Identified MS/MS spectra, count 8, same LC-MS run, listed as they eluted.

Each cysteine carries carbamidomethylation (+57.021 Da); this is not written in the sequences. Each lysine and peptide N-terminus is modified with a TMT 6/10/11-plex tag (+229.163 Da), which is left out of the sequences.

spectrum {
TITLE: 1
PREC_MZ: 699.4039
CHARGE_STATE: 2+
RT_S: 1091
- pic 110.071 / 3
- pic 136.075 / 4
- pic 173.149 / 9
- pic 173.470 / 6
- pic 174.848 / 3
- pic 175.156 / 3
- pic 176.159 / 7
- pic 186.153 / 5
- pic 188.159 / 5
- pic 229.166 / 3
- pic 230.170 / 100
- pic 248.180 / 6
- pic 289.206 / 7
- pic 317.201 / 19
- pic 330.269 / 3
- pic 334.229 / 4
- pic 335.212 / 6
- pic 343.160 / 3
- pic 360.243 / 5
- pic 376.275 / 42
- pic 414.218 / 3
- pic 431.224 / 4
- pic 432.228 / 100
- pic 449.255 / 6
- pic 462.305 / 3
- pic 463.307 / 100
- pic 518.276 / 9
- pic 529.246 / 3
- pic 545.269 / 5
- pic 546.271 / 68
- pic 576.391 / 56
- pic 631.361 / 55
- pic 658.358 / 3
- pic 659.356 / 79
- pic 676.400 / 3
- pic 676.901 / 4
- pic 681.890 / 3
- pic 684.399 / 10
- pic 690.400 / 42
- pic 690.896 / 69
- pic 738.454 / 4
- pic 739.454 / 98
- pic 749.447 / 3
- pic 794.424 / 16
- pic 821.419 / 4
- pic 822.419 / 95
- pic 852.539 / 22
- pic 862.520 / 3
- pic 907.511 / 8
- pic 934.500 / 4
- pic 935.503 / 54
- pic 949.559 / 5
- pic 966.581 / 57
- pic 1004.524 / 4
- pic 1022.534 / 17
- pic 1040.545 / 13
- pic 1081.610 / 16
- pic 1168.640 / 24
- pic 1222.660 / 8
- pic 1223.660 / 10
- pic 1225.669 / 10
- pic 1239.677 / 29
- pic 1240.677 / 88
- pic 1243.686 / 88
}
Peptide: SDNIYISK
Chance of being right: 0.99
Not ruled out: none found
Ion assignments:
136.075 → imm. Y
230.170 → tag ion
289.206 → a1
317.201 → b1
343.160 → DNI internal
376.275 → y1
414.218 → b2-H2O
432.228 → b2
463.307 → y2
518.276 → a3
529.246 → b3-NH3
546.271 → b3
576.391 → y3
631.361 → a4
659.356 → b4
690.400 → p-H2O^2
690.896 → p-NH3^2
739.454 → y4
794.424 → a5
822.419 → b5
852.539 → y5
907.511 → a6
935.503 → b6
949.559 → y6-NH3
966.581 → y6
1004.524 → b7-H2O
1022.534 → b7
1081.610 → y7

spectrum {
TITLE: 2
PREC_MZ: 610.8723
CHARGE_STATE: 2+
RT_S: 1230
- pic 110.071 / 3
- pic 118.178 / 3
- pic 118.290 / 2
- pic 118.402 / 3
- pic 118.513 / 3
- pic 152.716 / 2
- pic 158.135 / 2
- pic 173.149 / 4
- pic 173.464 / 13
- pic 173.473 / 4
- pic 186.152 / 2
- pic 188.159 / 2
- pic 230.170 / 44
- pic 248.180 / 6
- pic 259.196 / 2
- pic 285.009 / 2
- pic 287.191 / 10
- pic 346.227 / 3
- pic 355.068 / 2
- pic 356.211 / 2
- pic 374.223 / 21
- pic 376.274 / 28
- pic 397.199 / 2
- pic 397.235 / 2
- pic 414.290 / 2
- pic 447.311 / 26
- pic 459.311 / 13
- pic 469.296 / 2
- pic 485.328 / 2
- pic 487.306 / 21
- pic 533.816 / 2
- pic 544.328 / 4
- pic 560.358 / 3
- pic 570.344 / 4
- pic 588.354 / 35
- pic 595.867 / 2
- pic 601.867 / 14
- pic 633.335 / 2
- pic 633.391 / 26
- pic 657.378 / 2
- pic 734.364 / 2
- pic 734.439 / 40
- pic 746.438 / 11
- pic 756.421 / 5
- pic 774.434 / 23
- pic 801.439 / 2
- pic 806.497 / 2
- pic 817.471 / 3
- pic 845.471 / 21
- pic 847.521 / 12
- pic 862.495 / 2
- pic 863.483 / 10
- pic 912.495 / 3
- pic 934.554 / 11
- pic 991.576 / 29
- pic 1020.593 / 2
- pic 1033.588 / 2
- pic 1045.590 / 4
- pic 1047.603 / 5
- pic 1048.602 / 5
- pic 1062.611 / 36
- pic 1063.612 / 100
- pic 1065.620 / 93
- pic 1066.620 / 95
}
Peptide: GSITWAK
Chance of being right: 0.99
Not ruled out: none found
Ion assignments:
230.170 → tag ion
259.196 → a1
287.191 → b1
346.227 → a2
356.211 → b2-H2O
374.223 → b2
376.274 → y1
447.311 → y2
459.311 → a3
469.296 → b3-H2O
487.306 → b3
560.358 → a4
570.344 → b4-H2O
588.354 → b4
601.867 → p-H2O^2
633.391 → y3
734.439 → y4
746.438 → a5
756.421 → b5-H2O
774.434 → b5
817.471 → a6
845.471 → b6
847.521 → y5
934.554 → y6

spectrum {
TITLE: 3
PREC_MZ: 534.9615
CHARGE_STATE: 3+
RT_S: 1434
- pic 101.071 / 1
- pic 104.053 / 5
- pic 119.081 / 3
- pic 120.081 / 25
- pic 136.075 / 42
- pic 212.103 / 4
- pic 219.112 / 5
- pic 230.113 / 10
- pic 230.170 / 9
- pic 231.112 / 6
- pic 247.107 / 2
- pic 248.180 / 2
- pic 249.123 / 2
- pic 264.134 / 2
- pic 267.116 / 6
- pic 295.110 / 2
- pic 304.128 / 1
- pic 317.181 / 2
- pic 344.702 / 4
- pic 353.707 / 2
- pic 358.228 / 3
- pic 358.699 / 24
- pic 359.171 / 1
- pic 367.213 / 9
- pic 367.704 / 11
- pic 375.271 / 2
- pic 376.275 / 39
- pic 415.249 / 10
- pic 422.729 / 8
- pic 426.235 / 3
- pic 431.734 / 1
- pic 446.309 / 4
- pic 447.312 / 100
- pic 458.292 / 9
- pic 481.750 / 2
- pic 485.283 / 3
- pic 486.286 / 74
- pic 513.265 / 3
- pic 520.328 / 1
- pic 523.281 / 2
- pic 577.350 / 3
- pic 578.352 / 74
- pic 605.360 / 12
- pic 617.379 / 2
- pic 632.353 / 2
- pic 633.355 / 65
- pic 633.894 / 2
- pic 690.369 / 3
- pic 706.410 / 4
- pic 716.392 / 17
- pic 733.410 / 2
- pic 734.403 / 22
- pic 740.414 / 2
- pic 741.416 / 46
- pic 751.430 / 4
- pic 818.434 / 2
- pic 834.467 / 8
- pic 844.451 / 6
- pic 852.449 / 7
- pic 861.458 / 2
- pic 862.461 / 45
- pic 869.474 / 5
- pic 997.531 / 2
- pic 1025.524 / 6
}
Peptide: GAGAFTQYMAK
Chance of being right: 0.99
Not ruled out: none found
Ion assignments:
101.071 → imm. Q
104.053 → imm. M
120.081 → imm. F
136.075 → imm. Y
212.103 → TQ-H2O internal
219.112 → AF internal
230.113 → TQ internal
230.170 → tag ion
231.112 → FT-H2O internal
249.123 → FT internal
267.116 → YM-CO internal
295.110 → YM internal
358.228 → b2
376.275 → y1
415.249 → b3
447.312 → y2
458.292 → a4
486.286 → b4
578.352 → y3
605.360 → a5
633.355 → b5
706.410 → a6
716.392 → b6-H2O
734.403 → b6
741.416 → y4
834.467 → a7
844.451 → b7-H2O
852.449 → y5-NH3
862.461 → b7
869.474 → y5
997.531 → a8
1025.524 → b8

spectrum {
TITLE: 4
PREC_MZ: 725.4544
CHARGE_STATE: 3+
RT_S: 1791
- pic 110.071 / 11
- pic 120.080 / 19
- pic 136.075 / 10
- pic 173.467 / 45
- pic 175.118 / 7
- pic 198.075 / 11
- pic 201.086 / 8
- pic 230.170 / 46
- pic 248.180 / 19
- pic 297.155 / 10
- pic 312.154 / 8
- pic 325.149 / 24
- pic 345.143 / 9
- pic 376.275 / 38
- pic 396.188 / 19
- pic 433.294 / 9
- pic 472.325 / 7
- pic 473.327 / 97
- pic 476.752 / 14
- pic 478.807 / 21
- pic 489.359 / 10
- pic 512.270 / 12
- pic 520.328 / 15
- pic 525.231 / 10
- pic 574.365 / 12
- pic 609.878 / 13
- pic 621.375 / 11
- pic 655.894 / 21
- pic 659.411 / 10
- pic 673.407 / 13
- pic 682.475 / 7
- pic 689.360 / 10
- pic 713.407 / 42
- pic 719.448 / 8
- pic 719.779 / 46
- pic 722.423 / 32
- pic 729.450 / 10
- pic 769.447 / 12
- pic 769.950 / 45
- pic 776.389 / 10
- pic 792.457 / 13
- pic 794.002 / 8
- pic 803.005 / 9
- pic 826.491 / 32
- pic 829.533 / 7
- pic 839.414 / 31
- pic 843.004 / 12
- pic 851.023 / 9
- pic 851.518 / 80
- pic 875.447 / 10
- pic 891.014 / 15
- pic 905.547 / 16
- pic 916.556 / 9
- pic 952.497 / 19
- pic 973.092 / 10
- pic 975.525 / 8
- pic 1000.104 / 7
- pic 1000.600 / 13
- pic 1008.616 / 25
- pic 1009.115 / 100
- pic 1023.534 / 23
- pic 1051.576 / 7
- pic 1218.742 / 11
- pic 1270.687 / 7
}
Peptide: LKEFIEVLRDPK
Chance of being right: 0.99
Not ruled out: none found
Ion assignments:
120.080 → imm. F
230.170 → tag ion
376.275 → y1
473.327 → y2
478.807 → y6^2
609.878 → b6^2
659.411 → b7^2
673.407 → y9^2
719.448 → p-H2O^3
719.779 → p-NH3^3
794.002 → b9^2
843.004 → b10-NH3^2
851.518 → b10^2
916.556 → y11^2
1218.742 → b6

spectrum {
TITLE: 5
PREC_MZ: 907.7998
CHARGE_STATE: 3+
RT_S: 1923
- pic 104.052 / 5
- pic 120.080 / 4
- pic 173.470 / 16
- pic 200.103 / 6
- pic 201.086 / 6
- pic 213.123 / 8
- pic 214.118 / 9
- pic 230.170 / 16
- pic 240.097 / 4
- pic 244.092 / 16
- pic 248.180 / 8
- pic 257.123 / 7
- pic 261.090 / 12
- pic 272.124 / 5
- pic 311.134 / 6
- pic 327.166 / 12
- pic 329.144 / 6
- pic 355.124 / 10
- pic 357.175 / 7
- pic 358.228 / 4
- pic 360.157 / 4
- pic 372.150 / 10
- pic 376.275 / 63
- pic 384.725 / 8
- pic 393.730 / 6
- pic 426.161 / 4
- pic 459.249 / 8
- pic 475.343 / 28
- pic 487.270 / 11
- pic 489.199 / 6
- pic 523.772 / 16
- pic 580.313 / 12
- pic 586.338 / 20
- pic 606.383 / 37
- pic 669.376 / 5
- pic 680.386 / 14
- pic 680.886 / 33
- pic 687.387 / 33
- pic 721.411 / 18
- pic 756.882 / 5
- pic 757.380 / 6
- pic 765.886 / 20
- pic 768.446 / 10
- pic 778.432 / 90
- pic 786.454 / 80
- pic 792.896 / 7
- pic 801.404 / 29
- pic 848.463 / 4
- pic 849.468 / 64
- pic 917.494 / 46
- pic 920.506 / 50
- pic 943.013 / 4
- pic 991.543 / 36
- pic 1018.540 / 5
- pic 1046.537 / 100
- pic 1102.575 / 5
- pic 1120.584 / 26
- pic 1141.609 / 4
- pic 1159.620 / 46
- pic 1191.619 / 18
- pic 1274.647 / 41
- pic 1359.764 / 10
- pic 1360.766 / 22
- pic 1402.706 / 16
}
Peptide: QEVTVMEIDQQAEAAAGDMVK
Chance of being right: 0.99
Not ruled out: none found
Ion assignments:
104.052 → imm. M
200.103 → QA internal
201.086 → AE internal
214.118 → AAA internal
230.170 → tag ion
244.092 → DQ internal
257.123 → QQ internal
261.090 → ME internal
272.124 → AEA internal
311.134 → QAE-H2O internal
329.144 → QAE internal
357.175 → IDQ internal
358.228 → b1
360.157 → VME internal
372.150 → DQQ internal
376.275 → y1
475.343 → y2
487.270 → b2
489.199 → MEID internal
586.338 → b3
606.383 → y3
669.376 → b4-H2O
687.387 → b4
721.411 → y4
768.446 → b5-H2O
778.432 → y5
786.454 → b5
849.468 → y6
917.494 → b6
920.506 → y7
991.543 → y8
1018.540 → a7
1046.537 → b7
1102.575 → y9-H2O
1120.584 → y9
1141.609 → b8-H2O
1159.620 → b8
1191.619 → y10
1274.647 → b9
1402.706 → b10

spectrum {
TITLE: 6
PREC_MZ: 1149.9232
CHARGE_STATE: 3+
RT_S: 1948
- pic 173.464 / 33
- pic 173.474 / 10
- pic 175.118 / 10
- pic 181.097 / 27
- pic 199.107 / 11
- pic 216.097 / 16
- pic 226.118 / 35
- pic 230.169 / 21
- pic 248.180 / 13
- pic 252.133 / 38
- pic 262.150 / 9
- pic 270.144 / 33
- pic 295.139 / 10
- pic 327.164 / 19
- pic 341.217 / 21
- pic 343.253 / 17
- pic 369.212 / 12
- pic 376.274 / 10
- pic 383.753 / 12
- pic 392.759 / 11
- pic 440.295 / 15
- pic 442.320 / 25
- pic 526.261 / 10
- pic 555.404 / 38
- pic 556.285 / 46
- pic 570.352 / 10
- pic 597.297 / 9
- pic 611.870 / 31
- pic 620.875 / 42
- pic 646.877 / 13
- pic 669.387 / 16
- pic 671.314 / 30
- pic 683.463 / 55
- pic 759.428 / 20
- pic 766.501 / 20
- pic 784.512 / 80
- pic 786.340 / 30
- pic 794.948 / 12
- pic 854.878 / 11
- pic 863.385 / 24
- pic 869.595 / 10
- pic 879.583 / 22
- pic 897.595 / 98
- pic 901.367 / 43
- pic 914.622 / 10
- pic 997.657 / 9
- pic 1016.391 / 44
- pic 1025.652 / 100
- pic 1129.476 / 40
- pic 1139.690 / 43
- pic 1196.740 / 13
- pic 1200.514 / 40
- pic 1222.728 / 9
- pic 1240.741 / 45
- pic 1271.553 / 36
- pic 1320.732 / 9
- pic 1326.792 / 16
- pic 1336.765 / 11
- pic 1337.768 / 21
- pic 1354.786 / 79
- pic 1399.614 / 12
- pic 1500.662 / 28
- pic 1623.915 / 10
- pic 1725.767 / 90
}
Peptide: IVIQTLQNTNPTAVPQTQAALDDDDFFSR
Chance of being right: 0.99
Not ruled out: none found
Ion assignments:
175.118 → y1
181.097 → PT-H2O internal
199.107 → PT internal
216.097 → NT internal
226.118 → PQ internal
230.169 → tag ion
252.133 → PTA-H2O internal
262.150 → y2
270.144 → PTA internal
327.164 → PQT internal
341.217 → VIQ internal
343.253 → b1
369.212 → PTAV internal
442.320 → b2
526.261 → PQTQA internal
555.404 → b3
556.285 → y4
597.297 → PQTQAA internal
671.314 → y5
683.463 → b4
766.501 → b5-H2O
784.512 → b5
786.340 → y6
854.878 → y15-NH3^2
863.385 → y15^2
869.595 → a6
879.583 → b6-H2O
897.595 → b6
901.367 → y7
997.657 → a7
1016.391 → y8
1025.652 → b7
1129.476 → y9
1139.690 → b8
1200.514 → y10
1222.728 → b9-H2O
1240.741 → b9
1271.553 → y11
1326.792 → a10
1336.765 → b10-H2O
1337.768 → b10-NH3
1354.786 → b10
1399.614 → y12
1500.662 → y13
1623.915 → b13
1725.767 → y15

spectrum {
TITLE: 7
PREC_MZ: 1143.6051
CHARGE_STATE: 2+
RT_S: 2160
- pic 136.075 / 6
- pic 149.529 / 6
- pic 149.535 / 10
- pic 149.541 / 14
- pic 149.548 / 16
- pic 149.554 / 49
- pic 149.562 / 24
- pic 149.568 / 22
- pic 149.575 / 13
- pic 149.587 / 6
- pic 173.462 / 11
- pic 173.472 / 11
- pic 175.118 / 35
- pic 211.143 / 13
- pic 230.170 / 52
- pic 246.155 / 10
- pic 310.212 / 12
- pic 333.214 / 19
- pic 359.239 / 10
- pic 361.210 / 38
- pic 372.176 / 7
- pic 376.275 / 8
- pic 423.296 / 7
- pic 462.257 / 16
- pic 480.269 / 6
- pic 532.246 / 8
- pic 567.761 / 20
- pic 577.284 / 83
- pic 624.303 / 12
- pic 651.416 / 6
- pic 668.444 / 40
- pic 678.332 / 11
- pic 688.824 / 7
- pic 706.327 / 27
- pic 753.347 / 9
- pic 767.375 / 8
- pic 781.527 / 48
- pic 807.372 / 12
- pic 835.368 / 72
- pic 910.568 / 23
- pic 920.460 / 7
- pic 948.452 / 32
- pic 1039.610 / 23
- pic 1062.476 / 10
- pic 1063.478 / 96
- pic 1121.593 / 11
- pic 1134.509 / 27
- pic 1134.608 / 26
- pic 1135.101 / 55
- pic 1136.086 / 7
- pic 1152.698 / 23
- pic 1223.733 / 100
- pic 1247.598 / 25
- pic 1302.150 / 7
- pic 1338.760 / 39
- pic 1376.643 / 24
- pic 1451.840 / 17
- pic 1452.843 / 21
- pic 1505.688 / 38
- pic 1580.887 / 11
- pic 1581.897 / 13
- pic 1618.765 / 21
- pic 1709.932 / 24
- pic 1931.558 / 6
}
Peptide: MTDEEIDALEELPLVIAR
Chance of being right: 0.99
Not ruled out: none found
Ion assignments:
175.118 → y1
211.143 → LP internal
230.170 → tag ion
246.155 → y2
310.212 → PLV internal
333.214 → a1
359.239 → y3
361.210 → b1
372.176 → EEI internal
423.296 → LPLV internal
462.257 → b2
577.284 → b3
651.416 → y6-NH3
668.444 → y6
678.332 → a4
706.327 → b4
781.527 → y7
807.372 → a5
835.368 → b5
910.568 → y8
920.460 → a6
948.452 → b6
1039.610 → y9
1063.478 → b7
1134.509 → b8
1134.608 → p-H2O^2
1135.101 → p-NH3^2
1152.698 → y10
1223.733 → y11
1247.598 → b9
1338.760 → y12
1376.643 → b10
1451.840 → y13
1452.843 → y13 iso1
1505.688 → b11
1580.887 → y14
1581.897 → y14 iso1
1618.765 → b12
1709.932 → y15

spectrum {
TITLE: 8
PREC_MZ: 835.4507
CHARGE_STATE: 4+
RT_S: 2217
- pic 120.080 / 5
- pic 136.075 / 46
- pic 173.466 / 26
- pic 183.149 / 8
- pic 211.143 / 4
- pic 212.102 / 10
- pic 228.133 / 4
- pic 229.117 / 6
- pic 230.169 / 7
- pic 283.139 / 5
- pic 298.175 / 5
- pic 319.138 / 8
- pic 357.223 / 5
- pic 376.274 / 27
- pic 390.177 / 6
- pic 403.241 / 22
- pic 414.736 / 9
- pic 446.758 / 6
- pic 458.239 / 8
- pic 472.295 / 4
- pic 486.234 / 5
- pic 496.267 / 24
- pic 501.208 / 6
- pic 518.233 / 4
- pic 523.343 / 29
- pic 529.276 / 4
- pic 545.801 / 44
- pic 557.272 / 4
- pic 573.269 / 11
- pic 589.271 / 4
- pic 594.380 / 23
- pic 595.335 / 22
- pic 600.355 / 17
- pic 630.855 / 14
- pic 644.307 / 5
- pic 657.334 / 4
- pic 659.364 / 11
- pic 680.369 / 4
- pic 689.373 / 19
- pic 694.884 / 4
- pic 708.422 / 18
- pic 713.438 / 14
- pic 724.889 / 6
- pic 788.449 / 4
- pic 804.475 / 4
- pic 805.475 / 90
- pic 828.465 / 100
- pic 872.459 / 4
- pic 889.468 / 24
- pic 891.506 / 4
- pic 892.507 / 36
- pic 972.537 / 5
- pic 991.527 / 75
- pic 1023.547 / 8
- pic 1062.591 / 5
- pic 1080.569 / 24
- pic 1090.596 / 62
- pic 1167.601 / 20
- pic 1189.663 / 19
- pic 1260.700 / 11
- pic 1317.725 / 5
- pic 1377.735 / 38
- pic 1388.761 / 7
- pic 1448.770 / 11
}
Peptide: ELGAIDYVVAGAAGNFIAPLSGMSPNAFK
Chance of being right: 0.98
Not ruled out: none found
Ion assignments:
120.080 → imm. F
136.075 → imm. Y
183.149 → PL-CO internal
211.143 → PL internal
212.102 → PN internal
228.133 → VAG internal
229.117 → ID internal
230.169 → tag ion
283.139 → PNA internal
298.175 → PLS internal
319.138 → GNF internal
376.274 → y1
390.177 → AGNF internal
403.241 → y5^2
446.758 → y6^2
472.295 → b2
486.234 → PLSGM internal
523.343 → y2
573.269 → PLSGMS internal
594.380 → y3
600.355 → b4
680.369 → y11-H2O^2
689.373 → y11^2
708.422 → y4
713.438 → b5
724.889 → y12^2
788.449 → y5-NH3
805.475 → y5
828.465 → b6
892.507 → y6
991.527 → b7
1023.547 → y7
1080.569 → y8
1090.596 → b8
1167.601 → y9
1189.663 → b9
1260.700 → b10
1317.725 → b11
1377.735 → y11
1388.761 → b12
1448.770 → y12

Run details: Organism of origin: Thermochaetoides thermophila. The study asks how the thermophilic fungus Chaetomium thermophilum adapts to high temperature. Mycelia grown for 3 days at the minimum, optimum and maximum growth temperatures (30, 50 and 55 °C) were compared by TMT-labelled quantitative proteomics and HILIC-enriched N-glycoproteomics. Sample conditions: strain: CGMCC 3.17990; material: mycelium; medium: CCM medium; time: 3 days growth; temperature: 30, 50 and 55 °C mixed in one TMT set; fraction: 5. The protease used was trypsin. Acquisition details: instrument Q Exactive Plus, fragmentation HCD.